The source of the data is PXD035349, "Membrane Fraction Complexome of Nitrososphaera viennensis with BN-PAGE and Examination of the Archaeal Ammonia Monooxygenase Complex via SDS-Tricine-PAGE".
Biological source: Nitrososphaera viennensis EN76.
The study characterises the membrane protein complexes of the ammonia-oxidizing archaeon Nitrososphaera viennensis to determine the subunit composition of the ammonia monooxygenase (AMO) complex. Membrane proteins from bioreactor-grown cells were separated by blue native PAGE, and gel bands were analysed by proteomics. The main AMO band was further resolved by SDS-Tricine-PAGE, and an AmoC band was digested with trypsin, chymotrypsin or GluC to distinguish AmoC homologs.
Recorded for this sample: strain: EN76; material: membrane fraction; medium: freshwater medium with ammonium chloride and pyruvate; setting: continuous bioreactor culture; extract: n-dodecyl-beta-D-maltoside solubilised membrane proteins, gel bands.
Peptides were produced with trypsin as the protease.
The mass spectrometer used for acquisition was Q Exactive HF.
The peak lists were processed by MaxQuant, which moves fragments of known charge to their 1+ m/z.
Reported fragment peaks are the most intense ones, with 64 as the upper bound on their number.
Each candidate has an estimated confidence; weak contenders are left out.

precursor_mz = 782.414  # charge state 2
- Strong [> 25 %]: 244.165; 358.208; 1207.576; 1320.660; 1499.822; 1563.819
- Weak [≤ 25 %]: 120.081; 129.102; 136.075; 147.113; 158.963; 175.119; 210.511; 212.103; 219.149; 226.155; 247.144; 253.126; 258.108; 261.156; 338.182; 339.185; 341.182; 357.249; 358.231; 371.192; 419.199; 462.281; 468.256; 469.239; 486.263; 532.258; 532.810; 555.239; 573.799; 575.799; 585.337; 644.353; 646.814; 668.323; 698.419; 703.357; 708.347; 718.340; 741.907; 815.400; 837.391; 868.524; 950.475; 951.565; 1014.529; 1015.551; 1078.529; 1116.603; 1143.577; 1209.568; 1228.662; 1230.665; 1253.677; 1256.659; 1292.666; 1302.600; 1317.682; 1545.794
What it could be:
- FVSNTM[Oxidation]GIIVQPNK [99%]
Mods: oxidation on M6
Calculated monoisotopic mass: 1562.8127 Da
Intensity explained: 42%
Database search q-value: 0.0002
Protein match: 2-isopropylmalate synthase (leuA, A0A060HHN8)
Position in protein: 262-275
Species: Nitrososphaera viennensis
Measured neutral mass: 1562.813 Da
Fragment assignments: 120.081: immonium F, 129.102: y_1-H2O, 147.113: y_1, 219.149: a_2, 247.144: b_2, 261.156: y_2, 341.182: y_3-NH3, 358.208: y_3, 419.199: internal TM[Oxidation]GI, 468.256: y_4-H2O, 469.239: y_4-NH3, 486.263: y_4, 585.337: y_5, 698.419: y_6, 868.524: y_8, 951.565: y_9-CH4SO, 1015.551: y_9, 1116.603: y_10, 1253.677: y_12-CH4SO, 1317.682: y_12, 1563.819: prec